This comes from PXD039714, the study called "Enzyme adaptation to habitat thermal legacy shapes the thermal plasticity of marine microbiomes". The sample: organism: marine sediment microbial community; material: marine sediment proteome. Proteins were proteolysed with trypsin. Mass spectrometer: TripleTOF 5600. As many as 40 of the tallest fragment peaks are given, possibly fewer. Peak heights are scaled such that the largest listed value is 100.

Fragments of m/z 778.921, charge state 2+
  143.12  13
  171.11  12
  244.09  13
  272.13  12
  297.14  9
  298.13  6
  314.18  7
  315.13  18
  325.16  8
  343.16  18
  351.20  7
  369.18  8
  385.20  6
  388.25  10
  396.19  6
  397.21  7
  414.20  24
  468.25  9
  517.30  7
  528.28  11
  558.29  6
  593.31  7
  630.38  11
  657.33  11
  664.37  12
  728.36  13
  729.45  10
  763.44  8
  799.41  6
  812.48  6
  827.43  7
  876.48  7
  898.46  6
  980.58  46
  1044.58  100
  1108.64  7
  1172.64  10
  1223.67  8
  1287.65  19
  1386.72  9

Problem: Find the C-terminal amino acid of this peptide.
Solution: Lysine (K).

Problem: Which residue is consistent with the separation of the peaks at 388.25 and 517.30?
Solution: They sit 129.05 apart, and that matches glutamate (E) (residue mass 129.04).

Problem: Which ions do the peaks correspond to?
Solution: 388.25: y4, 517.30: y5, 630.38: y6, 729.45: y7, 876.48: y8, 1044.58: y10, 1172.64: y12, 1287.65: y13, 1386.72: y14, 171.11: b2, 385.20: b4, 812.48: y8-CH4SO, 143.12: a2, 244.09: internal DGA, 343.16: internal VDGA, 528.28: internal PAM(ox)VL, 657.33: internal PAM(ox)VLE

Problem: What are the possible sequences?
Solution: AVVDGAPAM(ox)VLEAVAK (confidence 99%)

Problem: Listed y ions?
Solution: y4, y5, y6, y7, y8, y10, y12, y13 and y14.